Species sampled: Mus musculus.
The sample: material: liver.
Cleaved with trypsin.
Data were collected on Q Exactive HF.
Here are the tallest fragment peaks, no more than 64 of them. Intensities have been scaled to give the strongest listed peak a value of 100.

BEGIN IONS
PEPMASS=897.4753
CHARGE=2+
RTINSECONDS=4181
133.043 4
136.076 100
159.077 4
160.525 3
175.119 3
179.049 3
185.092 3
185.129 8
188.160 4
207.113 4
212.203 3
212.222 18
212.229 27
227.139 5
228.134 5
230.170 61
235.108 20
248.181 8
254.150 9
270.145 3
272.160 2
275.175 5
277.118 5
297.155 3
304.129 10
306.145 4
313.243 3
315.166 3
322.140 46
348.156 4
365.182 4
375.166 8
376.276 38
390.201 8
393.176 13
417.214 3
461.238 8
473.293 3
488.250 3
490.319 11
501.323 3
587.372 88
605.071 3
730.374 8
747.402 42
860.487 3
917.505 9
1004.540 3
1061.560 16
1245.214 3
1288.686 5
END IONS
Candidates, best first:
1. SAYALGGLGSGIC[+57.0215]PNK[+229.1629] | 0.99
Chemical formula: C75[13C]4H129N20[15N]O24S
Calculated monoisotopic mass: 1792.9345 Da
Bond coverage: 12 of 15
Species: Mus musculus
Neutral mass: 1792.936 Da
Stretches of unproven order: S1-A2, G6-L8
Identified fragments:
- 133.04: imm(C(cam))
- 136.08: imm(Y)
- 159.08: b2
- 185.13: int(AL)
- 207.11: int(AY-CO)
- 228.13: int(LGG)
- 230.17: tag ion
- 235.11: int(AY)
- 304.13: b3-H2O
- 306.15: int(AYA)
- 315.17: int(GLGS)
- 322.14: b3
- 365.18: a4
- 375.17: b4-H2O
- 376.28: y1
- 393.18: b4
- 473.29: y2-NH3
- 488.25: b5-H2O
- 490.32: y2
- 587.37: y3
- 730.37: y4-NH3
- 747.40: y4
- 860.49: y5
- 917.51: y6
- 1004.54: y7
- 1061.56: y8
- 1288.69: y11